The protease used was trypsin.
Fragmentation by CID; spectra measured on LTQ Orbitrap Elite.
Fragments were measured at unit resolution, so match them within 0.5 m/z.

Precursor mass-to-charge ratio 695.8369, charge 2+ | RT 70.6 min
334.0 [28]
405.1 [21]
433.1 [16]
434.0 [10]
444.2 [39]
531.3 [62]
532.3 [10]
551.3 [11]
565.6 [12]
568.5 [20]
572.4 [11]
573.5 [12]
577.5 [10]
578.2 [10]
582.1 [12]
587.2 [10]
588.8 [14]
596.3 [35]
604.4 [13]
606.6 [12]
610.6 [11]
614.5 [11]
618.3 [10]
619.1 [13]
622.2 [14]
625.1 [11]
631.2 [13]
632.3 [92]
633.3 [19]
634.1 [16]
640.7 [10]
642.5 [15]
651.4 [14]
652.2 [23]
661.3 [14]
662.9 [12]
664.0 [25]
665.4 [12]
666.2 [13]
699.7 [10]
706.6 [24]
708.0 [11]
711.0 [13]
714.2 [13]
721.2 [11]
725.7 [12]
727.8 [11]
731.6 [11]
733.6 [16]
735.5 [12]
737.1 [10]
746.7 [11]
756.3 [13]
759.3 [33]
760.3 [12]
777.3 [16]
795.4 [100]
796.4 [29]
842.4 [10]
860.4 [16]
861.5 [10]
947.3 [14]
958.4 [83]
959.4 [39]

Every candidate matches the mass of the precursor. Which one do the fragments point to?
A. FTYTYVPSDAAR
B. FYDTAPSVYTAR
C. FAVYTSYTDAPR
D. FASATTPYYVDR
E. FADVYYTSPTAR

Which one? E, FADVYYTSPTAR.

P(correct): 99%
Fragment assignments: b3+ at 334.0, b4+ at 433.1, y4+ at 444.2, y5+ at 531.3, y5+ 13C at 532.3, b5-H2O+ at 578.2, b5+ at 596.3, y6+ at 632.3, y6+ 13C at 633.3, b6+ at 759.3, b6+ 13C at 760.3, y7-H2O+ at 777.3, y7+ at 795.4, y7+ 13C at 796.4, b7-H2O+ at 842.4, b7+ at 860.4, b7+ 13C at 861.5, b8+ at 947.3, y8+ at 958.4, y8+ 13C at 959.4